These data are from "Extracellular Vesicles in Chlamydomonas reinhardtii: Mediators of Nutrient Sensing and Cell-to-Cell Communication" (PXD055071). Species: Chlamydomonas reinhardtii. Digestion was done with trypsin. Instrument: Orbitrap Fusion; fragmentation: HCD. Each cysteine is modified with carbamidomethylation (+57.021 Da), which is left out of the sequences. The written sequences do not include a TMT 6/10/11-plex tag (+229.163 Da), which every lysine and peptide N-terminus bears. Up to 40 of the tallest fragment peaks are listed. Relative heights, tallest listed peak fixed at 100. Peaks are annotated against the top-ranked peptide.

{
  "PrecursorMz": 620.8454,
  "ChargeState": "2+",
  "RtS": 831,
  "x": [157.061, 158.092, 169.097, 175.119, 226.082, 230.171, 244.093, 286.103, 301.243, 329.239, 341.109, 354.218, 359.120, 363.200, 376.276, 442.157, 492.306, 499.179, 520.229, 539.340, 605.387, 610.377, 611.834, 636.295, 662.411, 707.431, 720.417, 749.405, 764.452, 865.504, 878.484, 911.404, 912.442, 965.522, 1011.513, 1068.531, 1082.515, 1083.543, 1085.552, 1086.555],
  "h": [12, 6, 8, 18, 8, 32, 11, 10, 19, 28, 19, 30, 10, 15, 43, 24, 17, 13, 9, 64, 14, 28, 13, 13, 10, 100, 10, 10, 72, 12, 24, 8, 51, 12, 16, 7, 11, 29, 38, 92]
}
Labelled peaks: 175.119 [y1 +R]; 363.200 [y3 +ST]; 636.295 [y6 +GSE]; 912.442 [y8 +YL]; 329.239 [b1 +V]; 492.306 [b2 +Y]; 605.387 [b3 +L]; 662.411 [b4 +G]; 878.484 [b6 +SE]; 965.522 [b7 +S]; 158.092 [y1-NH3]; 301.243 [a1]; 611.834 [precursor-H2O++]; 230.171 [whole tag]
Likeliest peptide: VYLGSESTR
How sure: probable
Cleavages seen: 7 of 8 | Order not fixed by the main ion series: S5-E6